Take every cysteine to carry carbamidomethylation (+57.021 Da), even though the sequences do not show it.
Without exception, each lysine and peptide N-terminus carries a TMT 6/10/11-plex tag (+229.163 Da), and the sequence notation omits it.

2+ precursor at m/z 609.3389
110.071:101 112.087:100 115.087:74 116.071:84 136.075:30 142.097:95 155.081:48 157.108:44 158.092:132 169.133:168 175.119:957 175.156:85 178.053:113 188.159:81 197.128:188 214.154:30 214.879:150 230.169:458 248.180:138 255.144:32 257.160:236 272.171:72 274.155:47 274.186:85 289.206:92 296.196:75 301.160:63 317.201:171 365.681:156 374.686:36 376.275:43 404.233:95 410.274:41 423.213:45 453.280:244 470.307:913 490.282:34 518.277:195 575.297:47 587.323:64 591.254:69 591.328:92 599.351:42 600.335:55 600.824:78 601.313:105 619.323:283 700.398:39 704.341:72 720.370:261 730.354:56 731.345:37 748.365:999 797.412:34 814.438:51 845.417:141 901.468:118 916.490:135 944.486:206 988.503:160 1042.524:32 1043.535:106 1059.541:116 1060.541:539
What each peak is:
y1 +R	175.119
y2 +V	274.186
y4 +PV	470.307
y5 +E	599.351
y6 +T	700.398
y7 +N	814.438
y8 +S	901.468
b1 +S	317.201
b2 +S	404.233
b3 +N	518.277
b4 +T	619.323
b5 +E	748.365
b6 +P	845.417
b7 +V	944.486
y1-H2O	157.108
y1-NH3	158.092
y2-NH3	257.160
y4-NH3	453.280
y7-NH3	797.412
b4-H2O	601.313
b5-H2O	730.354
b5-NH3	731.345
a1	289.206
a3	490.282
a4	591.328
a5	720.370
a7	916.490
precursor-H2O++	600.335
precursor-NH3++	600.824
int PV-CO	169.133
int PV	197.128
int PVV	296.196
imm(R-NH3)	112.087
intact tag	230.169
ID: SSNTEPVVR (confident, 99%)
Chemical formula: C48[13C]4H89N14[15N]O18; Precursor mass error: +1.5 ppm; Explained intensity: 71%; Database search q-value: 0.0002; Order not shown by the fragments: none

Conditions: Proteolysis: trypsin.